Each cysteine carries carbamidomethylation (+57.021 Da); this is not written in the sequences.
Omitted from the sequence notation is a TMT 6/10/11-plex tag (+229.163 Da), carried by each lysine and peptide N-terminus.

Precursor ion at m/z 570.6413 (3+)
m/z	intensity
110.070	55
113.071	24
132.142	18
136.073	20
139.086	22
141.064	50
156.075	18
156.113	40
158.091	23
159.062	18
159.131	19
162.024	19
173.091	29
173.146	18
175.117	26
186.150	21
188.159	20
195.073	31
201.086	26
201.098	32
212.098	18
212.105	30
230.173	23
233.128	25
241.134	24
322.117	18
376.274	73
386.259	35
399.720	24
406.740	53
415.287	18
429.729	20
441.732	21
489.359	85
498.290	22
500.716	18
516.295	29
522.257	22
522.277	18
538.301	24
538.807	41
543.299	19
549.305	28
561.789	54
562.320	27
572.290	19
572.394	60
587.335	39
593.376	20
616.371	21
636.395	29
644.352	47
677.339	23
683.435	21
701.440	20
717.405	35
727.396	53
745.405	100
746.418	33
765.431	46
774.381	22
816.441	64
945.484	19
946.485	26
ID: NATAGTAEEM[Oxidation]LK
Estimated probability: 99%
Modified residues: oxidation on M10 | Theoretical neutral mass: 1708.9071 Da | Mass error: -3.0 ppm | Explained intensity: 38% | Measured neutral mass: 1708.902 Da | Residues whose order the peaks leave open: N1-T3
Assigned peaks:
376.27	y1
489.36	y2
498.29	b3-18
516.30	b3
549.31	precursor-64^3
572.39	y3-64
587.34	b4
636.40	y3
644.35	b5
701.44	y4-64
717.41	a6
727.40	b6-18
745.41	b6
765.43	y4
816.44	b7
945.48	b8

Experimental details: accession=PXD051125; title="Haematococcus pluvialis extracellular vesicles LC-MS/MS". Enzyme: trypsin.